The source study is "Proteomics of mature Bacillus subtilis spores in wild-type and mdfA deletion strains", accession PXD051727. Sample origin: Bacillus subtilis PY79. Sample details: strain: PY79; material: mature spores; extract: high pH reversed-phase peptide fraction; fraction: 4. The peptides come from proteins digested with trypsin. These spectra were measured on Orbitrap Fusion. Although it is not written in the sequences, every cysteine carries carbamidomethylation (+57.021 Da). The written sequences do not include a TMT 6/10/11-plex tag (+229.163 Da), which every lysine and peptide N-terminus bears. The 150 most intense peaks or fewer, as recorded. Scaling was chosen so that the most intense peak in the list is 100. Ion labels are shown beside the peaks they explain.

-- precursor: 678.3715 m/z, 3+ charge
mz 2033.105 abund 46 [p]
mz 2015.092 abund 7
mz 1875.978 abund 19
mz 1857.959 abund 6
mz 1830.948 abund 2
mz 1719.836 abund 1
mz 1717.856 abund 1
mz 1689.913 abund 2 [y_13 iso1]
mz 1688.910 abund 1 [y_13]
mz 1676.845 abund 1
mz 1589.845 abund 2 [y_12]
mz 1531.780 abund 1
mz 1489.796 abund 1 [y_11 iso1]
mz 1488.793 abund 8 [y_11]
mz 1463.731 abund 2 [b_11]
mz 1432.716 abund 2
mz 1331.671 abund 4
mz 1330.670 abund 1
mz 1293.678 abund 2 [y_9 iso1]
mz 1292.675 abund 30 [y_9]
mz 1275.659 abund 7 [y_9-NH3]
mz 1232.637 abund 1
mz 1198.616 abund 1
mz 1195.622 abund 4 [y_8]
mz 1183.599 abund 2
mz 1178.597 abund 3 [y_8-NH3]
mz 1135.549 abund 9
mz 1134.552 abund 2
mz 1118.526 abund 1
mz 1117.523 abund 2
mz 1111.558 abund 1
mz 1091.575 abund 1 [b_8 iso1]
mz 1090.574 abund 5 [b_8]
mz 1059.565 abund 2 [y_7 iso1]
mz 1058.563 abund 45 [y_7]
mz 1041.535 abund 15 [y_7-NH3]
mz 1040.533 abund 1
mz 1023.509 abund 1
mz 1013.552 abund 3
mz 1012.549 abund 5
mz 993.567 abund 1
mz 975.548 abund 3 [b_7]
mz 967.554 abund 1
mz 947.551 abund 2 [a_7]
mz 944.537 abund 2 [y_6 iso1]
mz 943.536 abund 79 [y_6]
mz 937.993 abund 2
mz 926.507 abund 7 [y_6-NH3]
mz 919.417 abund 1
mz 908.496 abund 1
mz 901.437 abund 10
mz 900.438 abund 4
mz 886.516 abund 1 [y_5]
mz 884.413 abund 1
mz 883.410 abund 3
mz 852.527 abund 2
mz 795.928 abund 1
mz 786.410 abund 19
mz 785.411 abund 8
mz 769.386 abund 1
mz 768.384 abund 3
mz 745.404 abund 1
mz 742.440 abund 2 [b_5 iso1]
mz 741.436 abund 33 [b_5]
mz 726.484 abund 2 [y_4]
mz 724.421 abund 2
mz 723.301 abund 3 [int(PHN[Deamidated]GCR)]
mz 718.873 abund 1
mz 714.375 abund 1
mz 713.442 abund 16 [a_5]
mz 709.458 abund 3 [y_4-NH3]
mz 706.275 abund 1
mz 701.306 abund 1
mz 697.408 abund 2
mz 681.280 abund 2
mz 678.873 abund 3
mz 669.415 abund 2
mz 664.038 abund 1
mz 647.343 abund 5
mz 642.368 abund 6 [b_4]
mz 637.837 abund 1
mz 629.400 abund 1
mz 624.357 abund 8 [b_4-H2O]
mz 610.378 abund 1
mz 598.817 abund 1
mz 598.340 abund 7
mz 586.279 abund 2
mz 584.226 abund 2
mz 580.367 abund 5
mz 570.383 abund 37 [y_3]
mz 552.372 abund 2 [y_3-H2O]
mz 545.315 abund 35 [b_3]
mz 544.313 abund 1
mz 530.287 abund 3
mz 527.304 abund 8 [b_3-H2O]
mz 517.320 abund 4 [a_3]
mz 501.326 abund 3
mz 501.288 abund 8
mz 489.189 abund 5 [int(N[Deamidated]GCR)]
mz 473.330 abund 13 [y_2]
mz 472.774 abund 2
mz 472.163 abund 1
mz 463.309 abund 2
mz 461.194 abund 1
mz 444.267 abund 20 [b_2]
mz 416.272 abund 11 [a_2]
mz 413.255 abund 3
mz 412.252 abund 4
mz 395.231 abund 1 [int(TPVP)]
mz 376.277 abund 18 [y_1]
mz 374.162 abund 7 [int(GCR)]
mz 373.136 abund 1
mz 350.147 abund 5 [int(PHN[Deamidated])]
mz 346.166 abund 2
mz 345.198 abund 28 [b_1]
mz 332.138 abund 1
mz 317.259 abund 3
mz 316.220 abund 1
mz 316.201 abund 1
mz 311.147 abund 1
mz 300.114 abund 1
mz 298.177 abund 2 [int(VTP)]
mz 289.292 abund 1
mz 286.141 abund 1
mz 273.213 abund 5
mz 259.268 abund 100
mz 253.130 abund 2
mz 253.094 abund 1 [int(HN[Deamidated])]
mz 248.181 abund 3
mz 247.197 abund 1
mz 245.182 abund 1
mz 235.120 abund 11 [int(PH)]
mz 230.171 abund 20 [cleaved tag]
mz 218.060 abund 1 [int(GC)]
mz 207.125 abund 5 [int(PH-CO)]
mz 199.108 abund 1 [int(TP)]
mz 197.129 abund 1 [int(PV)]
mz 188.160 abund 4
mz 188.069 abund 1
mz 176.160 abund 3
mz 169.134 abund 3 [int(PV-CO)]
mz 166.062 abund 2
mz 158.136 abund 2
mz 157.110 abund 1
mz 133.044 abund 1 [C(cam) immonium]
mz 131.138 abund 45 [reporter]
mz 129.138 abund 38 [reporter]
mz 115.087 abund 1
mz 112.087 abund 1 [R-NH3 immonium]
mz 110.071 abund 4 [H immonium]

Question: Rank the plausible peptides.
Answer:
1) DVTPVPHN[Deamidated]GCRPPK	secure

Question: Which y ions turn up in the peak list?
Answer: y1, y2, y3, y4, y5, y6, y7, y8, y9, y11, y12 and y13.

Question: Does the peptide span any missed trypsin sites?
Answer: None present.

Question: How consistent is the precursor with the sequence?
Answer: Calculated m/z: 678.3716; error: -0.1 ppm.

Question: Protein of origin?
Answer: Small ribosomal subunit protein uS11 (rpsK, P04969), residues 114 to 127.